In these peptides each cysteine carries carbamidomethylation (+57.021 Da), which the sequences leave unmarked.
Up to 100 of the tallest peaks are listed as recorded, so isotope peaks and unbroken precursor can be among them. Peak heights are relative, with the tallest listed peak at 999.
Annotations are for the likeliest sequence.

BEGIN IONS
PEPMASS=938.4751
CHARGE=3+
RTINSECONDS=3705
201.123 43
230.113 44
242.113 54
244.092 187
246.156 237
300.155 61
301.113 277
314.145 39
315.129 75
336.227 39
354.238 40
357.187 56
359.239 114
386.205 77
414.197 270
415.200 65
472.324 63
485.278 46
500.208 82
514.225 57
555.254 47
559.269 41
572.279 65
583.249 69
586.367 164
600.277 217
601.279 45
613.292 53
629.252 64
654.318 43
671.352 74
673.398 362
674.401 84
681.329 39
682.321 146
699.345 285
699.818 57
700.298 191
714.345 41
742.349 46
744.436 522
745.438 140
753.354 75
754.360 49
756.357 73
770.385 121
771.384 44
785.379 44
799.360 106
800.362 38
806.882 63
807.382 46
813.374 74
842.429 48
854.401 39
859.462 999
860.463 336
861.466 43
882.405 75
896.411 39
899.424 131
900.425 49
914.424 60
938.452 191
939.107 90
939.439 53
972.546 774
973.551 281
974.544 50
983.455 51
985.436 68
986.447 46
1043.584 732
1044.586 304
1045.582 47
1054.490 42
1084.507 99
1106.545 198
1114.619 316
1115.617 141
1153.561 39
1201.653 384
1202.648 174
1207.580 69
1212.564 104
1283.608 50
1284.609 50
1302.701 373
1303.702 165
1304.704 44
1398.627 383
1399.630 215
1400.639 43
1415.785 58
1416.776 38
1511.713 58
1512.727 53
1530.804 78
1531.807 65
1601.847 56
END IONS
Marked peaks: 246.16 y2, 359.24 y3, 472.32 y4, 586.37 y5, 673.40 y6, 744.44 y7, 859.46 y8, 972.55 y9, 1043.58 y10, 1114.62 y11, 1201.65 y12, 1302.70 y13, 1415.79 y14, 1530.80 y15, 1601.85 y16, 244.09 b2, 301.11 b3, 414.20 b4, 600.28 b5, 699.35 b6, 770.39 b7, 899.42 b8, 1084.51 b10, 1212.56 b11, 1283.61 b12, 1398.63 b13, 1511.71 b14, 842.43 y8-17, 583.25 b5-17, 681.33 b6-18, 682.32 b6-17, 753.35 b7-17, 882.41 b8-17, 386.21 a4, 572.28 a5, 671.35 a6, 230.11 int SAA, 300.16 int EGL, 314.15 int GQQ, 315.13 int EGQ, 415.20 b4 isotope, 601.28 b5 isotope, 674.40 y6 isotope, 745.44 y7 isotope, 754.36 b7-17 isotope, 771.38 b7 isotope, 860.46 y8 isotope, 861.47 y8 2nd isotope, 900.43 b8 isotope, 973.55 y9 isotope, 1044.59 y10 isotope, 1045.58 y10 2nd isotope, 1115.62 y11 isotope, 1202.65 y12 isotope, 1284.61 b12 isotope, 1303.70 y13 isotope, 1304.70 y13 2nd isotope, 1399.63 b13 isotope, 1400.64 b13 2nd isotope, 1416.78 y14 isotope, 1512.73 b14 isotope, 1531.81 y15 isotope
Call: NEGLWVAEGQQADITSAALDASNLLAR 0.99
Mods: none | Chemical formula: C120H193N35O43 | Calculated monoisotopic mass: 2812.3992 Da | Precursor error: +1.5 ppm | Share of listed intensity explained: 81% | Backbone bonds with an ion: 23 of 26 | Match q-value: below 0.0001 | Neutral mass: 2812.403 Da | Order not fixed by the main ion series: N1-E2, G9-Q10, A26-R27

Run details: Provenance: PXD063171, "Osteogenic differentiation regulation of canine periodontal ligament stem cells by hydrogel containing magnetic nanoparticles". The sample derives from Canis lupus lupus. The study tests whether an injectable silk fibroin hydrogel containing magnetic nanohydroxyapatite and/or osteogenic growth peptide promotes osteogenic differentiation of canine periodontal ligament stem cells. Proteomics of cells cultured with the different hydrogel formulations was used to identify the signalling pathways involved. Experimental condition: material: periodontal ligament stem cells. The digestion used trypsin. MS/MS acquired on Q Exactive.